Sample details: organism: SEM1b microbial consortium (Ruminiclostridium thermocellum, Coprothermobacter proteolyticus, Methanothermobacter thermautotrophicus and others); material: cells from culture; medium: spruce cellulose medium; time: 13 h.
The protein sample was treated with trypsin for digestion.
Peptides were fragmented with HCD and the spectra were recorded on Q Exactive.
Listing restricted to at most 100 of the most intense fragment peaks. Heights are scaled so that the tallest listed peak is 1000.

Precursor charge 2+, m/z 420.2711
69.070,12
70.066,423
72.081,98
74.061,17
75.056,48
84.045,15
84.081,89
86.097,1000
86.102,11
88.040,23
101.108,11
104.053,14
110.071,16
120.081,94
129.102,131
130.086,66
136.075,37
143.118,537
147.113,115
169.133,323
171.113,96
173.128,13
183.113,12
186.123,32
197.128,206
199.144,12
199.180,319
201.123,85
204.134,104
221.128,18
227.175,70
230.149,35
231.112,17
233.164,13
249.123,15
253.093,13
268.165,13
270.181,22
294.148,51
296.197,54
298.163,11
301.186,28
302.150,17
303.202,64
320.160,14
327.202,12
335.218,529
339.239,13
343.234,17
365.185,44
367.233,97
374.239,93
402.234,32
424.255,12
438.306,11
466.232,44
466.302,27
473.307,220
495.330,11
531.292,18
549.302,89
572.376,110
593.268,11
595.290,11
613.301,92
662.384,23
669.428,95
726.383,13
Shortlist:
* GIPVVAVGK (confident, 99%)
Modified residues: none
Elemental formula: C39H70N10O10
Calculated mass: 838.5276 Da
Intensity explained: 76%
Bond coverage: 7 of 8
Source protein: Phosphopentomutase (deoB, B5Y8P0)
Protein positions: 230-238
Organism: Coprothermobacter proteolyticus
Marked peaks: 70.066 -> Imm-P | 72.081 -> Imm-V | 84.081 -> Imm-K-NH3 | 86.097 -> Imm-L/I | 101.108 -> Imm-K | 129.102 -> y1-H2O | 130.086 -> y1-NH3 | 143.118 -> a2 | 147.113 -> y1 | 169.133 -> internal PV-CO | 171.113 -> b2 | 186.123 -> y2-H2O | 197.128 -> internal PV | 199.144 -> internal VV | 204.134 -> y2 | 268.165 -> b3 | 270.181 -> internal VVA | 296.197 -> internal PVV | 303.202 -> y3 | 327.202 -> internal VAVG | 335.218 -> y7++ | 339.239 -> a4 | 367.233 -> b4 | 374.239 -> y4 | 438.306 -> a5 | 466.302 -> b5 | 473.307 -> y5 | 572.376 -> y6 | 669.428 -> y7